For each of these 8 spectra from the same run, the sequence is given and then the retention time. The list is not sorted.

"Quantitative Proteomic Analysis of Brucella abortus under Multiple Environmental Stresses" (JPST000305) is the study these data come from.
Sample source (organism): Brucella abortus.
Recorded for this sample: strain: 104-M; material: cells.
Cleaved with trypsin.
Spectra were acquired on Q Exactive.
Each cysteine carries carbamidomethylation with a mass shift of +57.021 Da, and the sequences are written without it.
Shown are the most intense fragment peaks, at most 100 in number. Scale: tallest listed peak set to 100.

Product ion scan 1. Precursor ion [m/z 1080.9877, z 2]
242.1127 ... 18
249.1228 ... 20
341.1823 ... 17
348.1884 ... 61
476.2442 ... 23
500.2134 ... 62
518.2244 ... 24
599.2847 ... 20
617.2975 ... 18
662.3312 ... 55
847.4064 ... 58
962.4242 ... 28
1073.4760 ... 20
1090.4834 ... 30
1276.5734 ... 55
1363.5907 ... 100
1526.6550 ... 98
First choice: EFTGTVYSWQN[Deamidated]GQWQSNK [very high, 99%]
What each peak is:
y3+: 348.19
y4+: 476.24
y5+: 662.33
y7+: 847.41
y8+: 962.42
y9+: 1090.48
y10+: 1276.57
y11+: 1363.59
y12+: 1526.66
y9-NH3+: 1073.48
b5-H2O+: 518.22
b6-H2O+: 617.30
a2+: 249.12
Elution time: 55.8 minutes

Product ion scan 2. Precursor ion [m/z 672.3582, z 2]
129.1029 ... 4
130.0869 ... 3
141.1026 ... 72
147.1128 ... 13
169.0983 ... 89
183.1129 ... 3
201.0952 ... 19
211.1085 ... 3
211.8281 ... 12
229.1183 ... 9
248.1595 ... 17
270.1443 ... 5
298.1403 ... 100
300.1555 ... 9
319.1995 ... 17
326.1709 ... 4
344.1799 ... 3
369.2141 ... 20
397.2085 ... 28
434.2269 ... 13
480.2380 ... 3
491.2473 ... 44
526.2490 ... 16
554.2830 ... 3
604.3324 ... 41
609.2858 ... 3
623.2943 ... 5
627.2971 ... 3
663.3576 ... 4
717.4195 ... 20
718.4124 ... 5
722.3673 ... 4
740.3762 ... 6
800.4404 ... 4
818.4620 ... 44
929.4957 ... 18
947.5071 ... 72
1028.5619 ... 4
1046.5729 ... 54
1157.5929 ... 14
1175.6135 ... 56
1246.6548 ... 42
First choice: PAEVETLLGDATK [very high, 99%]
What each peak is:
y1+: 147.11
y2+: 248.16
y3+: 319.20
y4+: 434.23
y5+: 491.25
y6+: 604.33
y7+: 717.42
y8+: 818.46
y9+: 947.51
y10+: 1046.57
y11+: 1175.61
y12+: 1246.65
b2+: 169.10
b3+: 298.14
b4+: 397.21
b5+: 526.25
b6+: 627.30
b7+: 740.38
y1-H2O+: 129.10
y1-NH3+: 130.09
y8-H2O+: 800.44
y9-H2O+: 929.50
y10-H2O+: 1028.56
y11-H2O+: 1157.59
b6-H2O+: 609.29
b7-H2O+: 722.37
a2+: 141.10
a3+: 270.14
a4+: 369.21
precursor-H2O++: 663.36
internal EV-H2O: 211.11
internal EV: 229.12
internal AEV: 300.16
internal ETL-H2O: 326.17
internal ETL: 344.18
Elution time: 54.5 minutes

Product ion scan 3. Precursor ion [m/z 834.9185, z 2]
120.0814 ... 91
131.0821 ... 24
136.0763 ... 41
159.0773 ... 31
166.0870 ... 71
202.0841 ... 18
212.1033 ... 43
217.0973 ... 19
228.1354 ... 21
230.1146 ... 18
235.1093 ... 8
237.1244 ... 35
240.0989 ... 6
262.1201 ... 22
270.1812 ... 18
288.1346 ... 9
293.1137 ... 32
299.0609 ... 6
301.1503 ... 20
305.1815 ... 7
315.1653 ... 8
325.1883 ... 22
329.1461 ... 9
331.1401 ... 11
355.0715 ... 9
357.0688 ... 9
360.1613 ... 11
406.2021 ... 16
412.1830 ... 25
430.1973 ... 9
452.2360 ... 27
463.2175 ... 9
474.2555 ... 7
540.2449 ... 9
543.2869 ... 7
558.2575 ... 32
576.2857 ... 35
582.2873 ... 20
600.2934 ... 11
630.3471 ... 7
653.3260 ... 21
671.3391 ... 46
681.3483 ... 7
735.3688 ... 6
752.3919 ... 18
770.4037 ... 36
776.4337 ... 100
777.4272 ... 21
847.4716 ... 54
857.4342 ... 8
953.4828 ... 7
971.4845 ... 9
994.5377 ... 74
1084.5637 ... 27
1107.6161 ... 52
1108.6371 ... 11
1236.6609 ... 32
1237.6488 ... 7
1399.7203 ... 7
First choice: ASAAEQLVSNLNFSAF [very high, 99%]
What each peak is:
y1+: 166.09
y2+: 237.12
b2+: 159.08
b3+: 230.11
b4+: 301.15
b5+: 430.20
b6+: 558.26
b7+: 671.34
b8+: 770.40
b9+: 857.43
b10+: 971.48
b11+: 1084.56
b3-H2O+: 212.10
b5-H2O+: 412.18
b6-H2O+: 540.24
b7-H2O+: 653.33
b8-H2O+: 752.39
b10-H2O+: 953.48
a2+: 131.08
internal SN: 202.08
internal FS-H2O: 217.10
internal NL: 228.14
internal FS: 235.11
internal NF: 262.12
internal SNL: 315.17
internal AEQ: 329.15
Imm-F: 120.08
Elution time: 77.6 minutes

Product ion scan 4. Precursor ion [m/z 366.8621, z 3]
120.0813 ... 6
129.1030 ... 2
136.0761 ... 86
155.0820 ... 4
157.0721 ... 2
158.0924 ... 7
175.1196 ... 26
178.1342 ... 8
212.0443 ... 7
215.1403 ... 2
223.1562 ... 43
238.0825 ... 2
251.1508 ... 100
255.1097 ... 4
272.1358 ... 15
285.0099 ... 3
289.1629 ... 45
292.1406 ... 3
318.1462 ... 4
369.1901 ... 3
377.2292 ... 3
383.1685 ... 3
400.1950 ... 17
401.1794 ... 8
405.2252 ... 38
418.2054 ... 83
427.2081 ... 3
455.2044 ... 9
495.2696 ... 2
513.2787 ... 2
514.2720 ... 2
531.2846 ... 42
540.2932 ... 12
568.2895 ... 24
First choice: HLPGYLENR [very high, 99%]
What each peak is:
y1+: 175.12
y2+: 289.16
y3+: 418.21
y4+: 531.28
b2+: 251.15
b4+: 405.23
b5+: 568.29
y1-NH3+: 158.09
y2-NH3+: 272.14
y3-H2O+: 400.20
y3-NH3+: 401.18
y4-H2O+: 513.28
a2+: 223.16
a4+: 377.23
a5+: 540.29
internal PG: 155.08
internal PGY: 318.15
Imm-Y: 136.08
Elution time: 30.4 minutes

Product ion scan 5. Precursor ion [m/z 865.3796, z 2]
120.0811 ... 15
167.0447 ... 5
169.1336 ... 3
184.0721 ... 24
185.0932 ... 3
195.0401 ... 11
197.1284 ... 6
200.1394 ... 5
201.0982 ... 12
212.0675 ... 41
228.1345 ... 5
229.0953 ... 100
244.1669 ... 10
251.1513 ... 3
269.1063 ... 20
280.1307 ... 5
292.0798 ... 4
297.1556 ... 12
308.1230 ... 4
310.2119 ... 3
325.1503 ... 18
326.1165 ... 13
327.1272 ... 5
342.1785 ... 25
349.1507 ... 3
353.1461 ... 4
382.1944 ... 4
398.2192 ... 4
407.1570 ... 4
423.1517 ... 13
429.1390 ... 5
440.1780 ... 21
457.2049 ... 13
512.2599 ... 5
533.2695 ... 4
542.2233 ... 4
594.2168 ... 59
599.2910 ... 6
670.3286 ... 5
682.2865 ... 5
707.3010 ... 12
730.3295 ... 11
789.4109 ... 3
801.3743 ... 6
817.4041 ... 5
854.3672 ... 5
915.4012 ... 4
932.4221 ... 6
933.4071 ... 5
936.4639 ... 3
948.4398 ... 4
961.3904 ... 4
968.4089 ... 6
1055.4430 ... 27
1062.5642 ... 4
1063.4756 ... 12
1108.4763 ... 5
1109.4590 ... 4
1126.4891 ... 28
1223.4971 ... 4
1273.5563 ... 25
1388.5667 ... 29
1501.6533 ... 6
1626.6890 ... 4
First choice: NNLDFASNFLHMCF [very high, 99%]
What each peak is:
y2+: 326.12
y4+: 594.22
y5+: 707.30
y6+: 854.37
y7+: 968.41
y8+: 1055.44
y9+: 1126.49
y10+: 1273.56
y11+: 1388.57
y12+: 1501.65
b2+: 229.10
b3+: 342.18
b4+: 457.20
y9-H2O+: 1108.48
y9-NH3+: 1109.46
b2-NH3+: 212.07
b3-NH3+: 325.15
b4-NH3+: 440.18
a2+: 201.10
internal NL-CO: 200.14
internal NL: 228.13
internal LH: 251.15
internal HM: 269.11
internal MC: 292.08
internal SNF: 349.15
internal FLH: 398.22
internal HMC: 429.14
internal NFLH: 512.26
internal LHMC: 542.22
Imm-F: 120.08
Elution time: 78.2 minutes

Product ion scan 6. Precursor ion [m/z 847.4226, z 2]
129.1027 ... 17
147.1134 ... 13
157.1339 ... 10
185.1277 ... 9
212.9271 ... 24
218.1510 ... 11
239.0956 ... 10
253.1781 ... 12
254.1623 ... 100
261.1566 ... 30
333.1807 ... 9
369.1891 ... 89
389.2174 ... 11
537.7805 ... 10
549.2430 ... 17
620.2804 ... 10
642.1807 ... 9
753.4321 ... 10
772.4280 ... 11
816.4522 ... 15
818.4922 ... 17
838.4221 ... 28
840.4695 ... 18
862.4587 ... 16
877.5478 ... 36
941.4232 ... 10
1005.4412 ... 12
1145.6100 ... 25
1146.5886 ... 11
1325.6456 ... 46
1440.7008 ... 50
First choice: RPN[Deamidated]GTLISYAACGANK [very high, 98%]
What each peak is:
y1+: 147.11
y2+: 261.16
y4+: 389.22
y5+: 549.24
y6+: 620.28
y9+: 941.42
y13+: 1325.65
y14+: 1440.70
b2+: 254.16
b3+: 369.19
b7+: 753.43
b8+: 840.47
b10++: 537.78
b11+: 1145.61
y1-H2O+: 129.10
precursor-H2O++: 838.42
Elution time: 40.1 minutes

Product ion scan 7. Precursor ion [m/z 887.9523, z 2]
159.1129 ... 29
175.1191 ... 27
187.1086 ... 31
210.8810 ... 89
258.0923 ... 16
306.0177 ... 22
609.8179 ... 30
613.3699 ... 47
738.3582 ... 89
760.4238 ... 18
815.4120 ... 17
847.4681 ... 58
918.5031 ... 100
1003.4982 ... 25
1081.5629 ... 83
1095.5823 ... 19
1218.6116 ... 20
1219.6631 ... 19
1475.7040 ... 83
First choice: SVLPCHYASFPIIDR [very high, 99%]
What each peak is:
y1+: 175.12
y5+: 613.37
y6+: 760.42
y7+: 847.47
y8+: 918.50
y9+: 1081.56
y10+: 1218.61
y10++: 609.82
y12+: 1475.70
y12++: 738.36
b2+: 187.11
a2+: 159.11
internal PC: 258.09
Elution time: 56.5 minutes

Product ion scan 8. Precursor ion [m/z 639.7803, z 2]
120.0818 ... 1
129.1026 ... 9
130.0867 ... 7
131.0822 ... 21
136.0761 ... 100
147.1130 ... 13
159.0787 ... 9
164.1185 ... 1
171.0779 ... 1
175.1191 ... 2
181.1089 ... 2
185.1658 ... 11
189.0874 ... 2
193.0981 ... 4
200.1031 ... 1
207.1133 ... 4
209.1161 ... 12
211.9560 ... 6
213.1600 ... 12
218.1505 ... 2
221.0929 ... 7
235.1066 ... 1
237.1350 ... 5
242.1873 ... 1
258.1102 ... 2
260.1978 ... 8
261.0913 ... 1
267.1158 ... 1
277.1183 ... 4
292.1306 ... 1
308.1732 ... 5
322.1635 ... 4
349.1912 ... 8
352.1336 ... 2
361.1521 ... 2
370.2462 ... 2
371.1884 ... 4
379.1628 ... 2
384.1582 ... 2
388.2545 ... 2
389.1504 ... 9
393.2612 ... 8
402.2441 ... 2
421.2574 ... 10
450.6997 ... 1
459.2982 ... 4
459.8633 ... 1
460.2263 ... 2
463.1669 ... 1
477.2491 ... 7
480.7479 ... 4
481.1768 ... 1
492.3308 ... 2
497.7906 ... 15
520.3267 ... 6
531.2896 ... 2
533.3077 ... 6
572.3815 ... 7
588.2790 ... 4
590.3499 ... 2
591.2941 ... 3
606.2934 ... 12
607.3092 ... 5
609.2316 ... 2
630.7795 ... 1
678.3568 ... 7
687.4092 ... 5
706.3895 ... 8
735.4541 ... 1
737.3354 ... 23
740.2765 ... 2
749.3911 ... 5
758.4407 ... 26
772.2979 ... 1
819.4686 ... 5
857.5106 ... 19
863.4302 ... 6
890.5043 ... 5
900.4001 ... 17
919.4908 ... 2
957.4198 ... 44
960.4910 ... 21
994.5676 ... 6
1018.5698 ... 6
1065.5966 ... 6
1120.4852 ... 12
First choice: SAYGYMEQMAK [very high, 99%]
What each peak is:
y1+: 147.11
y2+: 218.15
y3+: 349.19
y4+: 477.25
y5+: 606.29
y6+: 737.34
y7+: 900.40
y7++: 450.70
y8+: 957.42
y9+: 1120.49
b2+: 159.08
b4+: 379.16
y1-H2O+: 129.10
y1-NH3+: 130.09
y4-NH3+: 460.23
y5-H2O+: 588.28
b4-H2O+: 361.15
a2+: 131.08
precursor-H2O++: 630.78
internal YG-CO: 193.10
internal AY-CO: 207.11
internal YG: 221.09
internal AY: 235.11
internal EQ: 258.11
internal ME: 261.09
internal AYG: 292.13
internal GYM: 352.13
internal YGY: 384.16
internal MEQ: 389.15
internal GYME: 481.18
Imm-Y: 136.08
Elution time: 44.0 minutes